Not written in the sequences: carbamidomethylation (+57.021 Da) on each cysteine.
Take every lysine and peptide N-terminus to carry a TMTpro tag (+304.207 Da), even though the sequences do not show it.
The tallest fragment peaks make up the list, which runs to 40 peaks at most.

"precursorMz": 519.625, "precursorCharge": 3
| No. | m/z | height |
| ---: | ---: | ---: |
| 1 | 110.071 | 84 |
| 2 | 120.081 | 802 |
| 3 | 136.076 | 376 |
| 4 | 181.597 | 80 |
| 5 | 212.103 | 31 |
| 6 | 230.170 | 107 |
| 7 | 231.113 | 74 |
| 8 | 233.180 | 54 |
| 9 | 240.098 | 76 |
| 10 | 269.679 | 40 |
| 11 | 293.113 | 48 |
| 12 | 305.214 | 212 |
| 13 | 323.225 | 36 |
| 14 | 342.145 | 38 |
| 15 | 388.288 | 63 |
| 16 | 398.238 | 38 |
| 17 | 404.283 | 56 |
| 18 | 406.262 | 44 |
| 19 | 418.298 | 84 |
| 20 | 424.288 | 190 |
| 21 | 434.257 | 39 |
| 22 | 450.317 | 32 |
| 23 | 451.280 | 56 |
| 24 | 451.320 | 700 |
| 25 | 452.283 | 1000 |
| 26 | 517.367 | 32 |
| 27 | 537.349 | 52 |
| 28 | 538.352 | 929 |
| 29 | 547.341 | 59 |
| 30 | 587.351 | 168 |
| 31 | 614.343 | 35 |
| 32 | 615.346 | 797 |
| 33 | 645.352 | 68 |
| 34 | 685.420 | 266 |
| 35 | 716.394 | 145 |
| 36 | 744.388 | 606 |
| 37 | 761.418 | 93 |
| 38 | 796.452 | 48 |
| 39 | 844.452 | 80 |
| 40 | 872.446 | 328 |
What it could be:
  FYEQFSK, probability 99%
Mods: only the fixed ones
Bond coverage: 6 of 6
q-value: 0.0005
From protein: Heat shock protein HSP 90-alpha (Hsp90aa1, P07901)
Protein's organism: Mus musculus
Precursor neutral mass: 1555.853 Da
Stretches of unproven order: none
Fragment matches: 451.320 y1 | 538.352 y2 | 269.679 y2(2+) | 685.420 y3 | 452.283 b1 | 615.346 b2 | 744.388 b3 | 872.446 b4 | 796.452 y4-NH3 | 398.238 y4-H2O(2+) | 424.288 a1 | 587.351 a2 | 716.394 a3 | 844.452 a4 | 293.113 internal-YE | 120.081 imm F | 136.076 imm Y | 305.214 tag ion

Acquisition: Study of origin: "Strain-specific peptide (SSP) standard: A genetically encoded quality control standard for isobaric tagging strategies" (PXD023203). Origin (species): Mus musculus. The sample: material: liver; mixed channels: liver from 8 mouse strains (129S1/SvImJ, A/J, C57BL/6J, CAST/EiJ, NOD/ShiLtJ, NZO/HlLtJ, PWK/PhJ, WSB/EiJ). Digestion was done with trypsin. Instrument: Orbitrap Eclipse (fragmentation by HCD).